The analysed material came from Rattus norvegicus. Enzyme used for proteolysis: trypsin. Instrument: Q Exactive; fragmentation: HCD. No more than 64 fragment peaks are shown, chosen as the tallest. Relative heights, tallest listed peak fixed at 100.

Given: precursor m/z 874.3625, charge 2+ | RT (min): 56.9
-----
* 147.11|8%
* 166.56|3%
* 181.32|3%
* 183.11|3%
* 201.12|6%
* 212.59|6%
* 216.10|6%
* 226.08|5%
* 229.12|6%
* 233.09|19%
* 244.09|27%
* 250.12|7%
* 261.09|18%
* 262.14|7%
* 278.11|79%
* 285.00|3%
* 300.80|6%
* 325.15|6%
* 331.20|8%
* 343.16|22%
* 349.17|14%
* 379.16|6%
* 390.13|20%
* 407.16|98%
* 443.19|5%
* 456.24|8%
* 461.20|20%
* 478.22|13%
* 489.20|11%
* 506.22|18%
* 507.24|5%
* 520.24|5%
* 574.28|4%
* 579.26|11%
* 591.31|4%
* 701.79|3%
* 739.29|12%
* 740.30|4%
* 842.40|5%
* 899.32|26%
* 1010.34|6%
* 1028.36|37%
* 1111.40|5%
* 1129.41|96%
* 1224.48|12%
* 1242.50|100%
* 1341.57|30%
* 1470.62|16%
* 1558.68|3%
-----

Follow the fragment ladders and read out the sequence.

The precursor's neutral mass is 1746.710 Da, given m/z 874.3625 and charge 2+.

The y ions, taken from the C-terminus, build up from water plus a proton (19.018):
y1 147.11: +128.09 = K
y2 262.14: +115.03 = D
y3 349.17: +87.03 = S
y5 579.26: +230.09 = maybe E + T, or M + V; order not shown
y6 739.29: +160.03 = C(+57.02)
y7 899.32: +160.03 = C(+57.02)
y8 1028.36: +129.04 = a gap consistent with E
y9 1129.41: +101.05 = T
y10 1242.50: +113.09 = L/I
y11 1341.57: +99.07 = V
Taking the last y ion from MH+ leaves 406.15 = a gap, left open

b ladder, read from the N-terminal end, beginning with a proton (1.007):
b2 278.11: +277.10 = maybe N + Y; order not shown
b3 407.16: +129.05 = E
b4 506.22: +99.06 = V

Together the steps give [277.10]EVLT[129.04]C(+57.02)C(+57.02)[230.09]SDK, with each open stretch written as its mass. Each L may be isoleucine.

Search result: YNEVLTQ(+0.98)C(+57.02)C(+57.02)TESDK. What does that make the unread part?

277.10 = YN (calculated 277.106)
129.04 = Q(+0.98) (calculated 129.043)
230.09 = TE (calculated 230.090)
The whole peptide comes to 1746.708 Da, against 1746.710 measured.

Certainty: confident
Ion assignments:
147.11: y1
201.12: internal-EV-CO
216.10: internal-NE-CO
226.08: internal-NE-H2O
229.12: internal-EV
244.09: internal-NE
250.12: a2
261.09: b2-NH3
262.14: y2
278.11: b2
325.15: internal-NEV-H2O
343.16: internal-NEV
349.17: y3
379.16: a3
390.13: b3-NH3
407.16: b3
456.24: internal-NEVL
489.20: b4-NH3
506.22: b4
579.26: y5
739.29: y6
899.32: y7
1028.36: y8
1111.40: y9-H2O
1129.41: y9
1224.48: y10-H2O
1242.50: y10
1341.57: y11